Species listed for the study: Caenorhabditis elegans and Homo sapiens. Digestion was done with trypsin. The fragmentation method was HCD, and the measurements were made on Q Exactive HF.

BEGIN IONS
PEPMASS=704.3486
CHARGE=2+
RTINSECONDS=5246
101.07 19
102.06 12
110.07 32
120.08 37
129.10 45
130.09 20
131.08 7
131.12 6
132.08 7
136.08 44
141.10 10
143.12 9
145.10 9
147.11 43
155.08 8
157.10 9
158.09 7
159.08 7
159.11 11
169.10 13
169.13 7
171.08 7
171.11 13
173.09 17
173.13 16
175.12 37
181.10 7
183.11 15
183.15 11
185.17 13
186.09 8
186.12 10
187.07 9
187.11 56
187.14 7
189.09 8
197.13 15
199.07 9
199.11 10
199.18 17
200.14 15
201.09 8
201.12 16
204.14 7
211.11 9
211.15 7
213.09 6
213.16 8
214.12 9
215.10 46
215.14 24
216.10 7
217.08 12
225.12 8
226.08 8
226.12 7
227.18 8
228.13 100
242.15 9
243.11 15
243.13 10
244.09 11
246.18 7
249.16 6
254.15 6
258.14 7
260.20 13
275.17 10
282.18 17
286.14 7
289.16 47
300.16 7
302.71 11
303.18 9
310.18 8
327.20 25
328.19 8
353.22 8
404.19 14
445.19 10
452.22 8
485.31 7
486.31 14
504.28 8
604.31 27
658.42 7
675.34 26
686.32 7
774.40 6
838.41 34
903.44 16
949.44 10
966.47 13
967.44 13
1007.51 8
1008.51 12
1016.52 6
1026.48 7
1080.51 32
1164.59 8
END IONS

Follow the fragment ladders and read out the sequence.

Charge 2+ and m/z 704.3486 put the neutral mass of the precursor at 1406.683 Da.

y-ion ladder, read starting at the C-terminus, from H2O plus a proton (19.018):
y1 175.12: +156.10 = R
y2 289.16: +114.04 = N
y3 404.19: +115.03 = D
y5 604.31: +200.12 = tentatively L/I + S, or T + V, order unknown
y6 675.34: +71.03 = A
y7 838.41: +163.07 = Y
y8 966.47: +128.06 = Q
y9 1080.51: +114.04 = N
Between the last y ion and the whole peptide (MH+): 327.18 = a stretch of undetermined residues

Beginning at a proton (1.007), read the b ions from the N-terminus:
b2 215.10: +214.09 = tentatively D + V, order unknown
b3 328.19: +113.09 = L/I

Together the steps give [214.09 Da]LNQYA[200.12 Da]DNR, with each open stretch written as its mass. L = Leu or Ile.

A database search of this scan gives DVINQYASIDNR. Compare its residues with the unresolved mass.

- DV: calculated 214.095, observed 214.09
- SI: calculated 200.116, observed 200.12
The peptide's calculated mass is 1406.679 Da.

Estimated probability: 99%
Assignments: [(187.11, "a2"), (289.16, "y2"), (215.10, "b2"), (136.08, "Imm-Y"), (175.12, "y1"), (838.41, "y7"), (1080.51, "y9"), (604.31, "y5"), (675.34, "y6"), (327.20, "int(VIN)"), (101.07, "Imm-Q"), (404.19, "y3"), (966.47, "y8"), (949.44, "y8-NH3"), (328.19, "b3"), (310.18, "b3-H2O"), (158.09, "y1-NH3")]